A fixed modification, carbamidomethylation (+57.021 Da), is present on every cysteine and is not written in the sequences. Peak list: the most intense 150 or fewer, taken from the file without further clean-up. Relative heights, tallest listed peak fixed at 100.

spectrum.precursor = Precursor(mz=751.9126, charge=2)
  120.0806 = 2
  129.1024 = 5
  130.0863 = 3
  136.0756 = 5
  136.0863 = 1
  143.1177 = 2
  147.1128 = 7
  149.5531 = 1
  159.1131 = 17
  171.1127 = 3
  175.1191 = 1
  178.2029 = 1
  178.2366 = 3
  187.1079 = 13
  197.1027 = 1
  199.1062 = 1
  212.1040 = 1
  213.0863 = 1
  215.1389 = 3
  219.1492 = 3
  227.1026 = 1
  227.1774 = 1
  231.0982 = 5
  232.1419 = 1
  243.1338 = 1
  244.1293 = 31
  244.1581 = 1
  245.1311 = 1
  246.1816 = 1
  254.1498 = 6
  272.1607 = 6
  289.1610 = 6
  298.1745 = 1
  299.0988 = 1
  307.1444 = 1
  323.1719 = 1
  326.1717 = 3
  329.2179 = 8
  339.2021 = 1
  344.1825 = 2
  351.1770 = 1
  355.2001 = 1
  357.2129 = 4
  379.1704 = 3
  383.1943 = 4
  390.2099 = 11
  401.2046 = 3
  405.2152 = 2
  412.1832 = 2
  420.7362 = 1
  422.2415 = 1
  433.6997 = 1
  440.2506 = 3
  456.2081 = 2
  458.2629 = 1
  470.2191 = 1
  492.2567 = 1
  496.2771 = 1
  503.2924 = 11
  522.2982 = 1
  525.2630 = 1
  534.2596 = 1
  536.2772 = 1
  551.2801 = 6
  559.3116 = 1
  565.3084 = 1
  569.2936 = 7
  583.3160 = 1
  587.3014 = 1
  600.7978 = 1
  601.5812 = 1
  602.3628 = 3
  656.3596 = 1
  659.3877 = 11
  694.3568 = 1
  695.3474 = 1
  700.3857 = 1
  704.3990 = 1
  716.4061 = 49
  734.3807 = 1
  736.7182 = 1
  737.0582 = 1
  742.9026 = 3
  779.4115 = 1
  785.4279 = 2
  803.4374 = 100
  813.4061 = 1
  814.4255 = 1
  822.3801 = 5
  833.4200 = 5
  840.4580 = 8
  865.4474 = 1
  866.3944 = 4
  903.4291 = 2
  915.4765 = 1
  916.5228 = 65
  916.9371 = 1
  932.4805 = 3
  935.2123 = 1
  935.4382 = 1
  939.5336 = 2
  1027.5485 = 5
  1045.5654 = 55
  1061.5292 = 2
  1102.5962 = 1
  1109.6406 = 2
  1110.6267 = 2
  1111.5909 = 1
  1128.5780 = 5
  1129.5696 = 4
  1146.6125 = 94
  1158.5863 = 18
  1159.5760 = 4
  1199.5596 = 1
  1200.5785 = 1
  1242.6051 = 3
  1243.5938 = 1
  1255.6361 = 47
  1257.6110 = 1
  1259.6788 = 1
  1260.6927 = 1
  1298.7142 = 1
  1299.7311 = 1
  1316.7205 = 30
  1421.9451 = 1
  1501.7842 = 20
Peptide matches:
1) SVGLTELSGGVLTGGR - 99%
PTMs: none | Molecular formula: C63H111N19O23 | Intensity explained: 70% | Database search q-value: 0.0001 | Source protein: Protein bark beetle isoform X1 (LOC113497470, A0A7E5VX16) | Stretches of unproven order: S1-V2
Ions assigned: 803.4374 = y9 | 1146.6125 = y12 | 916.5228 = y10 | 1045.5654 = y11 | 716.4061 = y8 | 244.1293 = b3 | 1316.7205 = y14 | 159.1131 = a2 | 187.1079 = b2 | 659.3877 = y7 | 390.2099 = y4 | 503.2924 = y5 | 329.2179 = a4 | 569.2936 = b6-H2O | 272.1607 = internal GLT | 254.1498 = internal GLT-H2O | 289.1610 = y3 | 1027.5485 = y11-H2O | 231.0982 = internal TE | 357.2129 = b4 | 742.9026 = precursor-H2O^2+ | 440.2506 = b5-H2O | 326.1717 = internal LTE-H2O | 215.1389 = internal LT | 171.1127 = internal GL | 602.3628 = y6 | 401.2046 = internal GLTE | 143.1177 = internal GL-CO | 344.1825 = internal LTE | 785.4279 = y9-H2O | 458.2629 = b5 | 245.1311 = b3 M+1 | 213.0863 = internal TE-H2O | 232.1419 = y2 | 1298.7142 = y14-H2O | 339.2021 = b4-H2O | 559.3116 = a6 | 587.3014 = b6 | 700.3857 = b7 | 243.1338 = internal EL | 175.1191 = y1

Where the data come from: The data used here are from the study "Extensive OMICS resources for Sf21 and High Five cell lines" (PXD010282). Species listed for the study: Spodoptera frugiperda and Trichoplusia ni. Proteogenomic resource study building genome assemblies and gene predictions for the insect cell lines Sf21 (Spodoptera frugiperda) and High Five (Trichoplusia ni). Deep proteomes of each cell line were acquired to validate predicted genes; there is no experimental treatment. Conditions of this sample: strain: High Five; material: cells; extract: tryptic peptides, high pH reversed-phase prefractionated; method: MaxQuant Andromeda peak list, HCD FTMS. The proteins had been digested by trypsin. Multiply charged fragments may be listed at their singly charged m/z, since the data were charge-deconvoluted.